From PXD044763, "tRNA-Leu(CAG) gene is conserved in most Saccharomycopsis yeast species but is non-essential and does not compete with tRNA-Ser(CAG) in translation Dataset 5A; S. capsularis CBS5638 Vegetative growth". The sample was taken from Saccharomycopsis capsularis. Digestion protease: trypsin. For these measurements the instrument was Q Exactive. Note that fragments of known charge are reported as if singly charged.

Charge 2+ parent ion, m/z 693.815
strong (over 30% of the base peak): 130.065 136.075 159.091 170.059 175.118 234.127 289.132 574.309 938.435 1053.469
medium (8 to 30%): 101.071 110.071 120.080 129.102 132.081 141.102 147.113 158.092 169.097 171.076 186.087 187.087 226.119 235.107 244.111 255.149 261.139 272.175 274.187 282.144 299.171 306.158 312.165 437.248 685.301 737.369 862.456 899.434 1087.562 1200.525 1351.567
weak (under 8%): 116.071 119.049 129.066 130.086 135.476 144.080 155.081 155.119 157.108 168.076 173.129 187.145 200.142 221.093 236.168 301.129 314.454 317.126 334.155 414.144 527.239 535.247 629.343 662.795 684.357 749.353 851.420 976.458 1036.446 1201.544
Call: WFDSNYHYVR
Estimated confidence: 99%
Mods: none | Elemental formula: C66H83N17O17 | Bonds covered: 9 of 9 | Observed mass: 1385.615 Da | Stretches of unproven order: none
Fragment ions: immonium H (110.071), immonium F (120.080), immonium Y (136.075), y1-H2O (157.108), y1-NH3 (158.092), immonium W (159.091), y1 (175.118), y2 (274.187), internal YH (301.129), a2 (306.158), b2 (334.155), y3 (437.248), y8²⁺ (527.239), y4 (574.309), prec-NH3²⁺ (685.301), y5 (737.369), y6 (851.420), y7 (938.435), y8-NH3 (1036.446), y8 (1053.469), y9 (1200.525)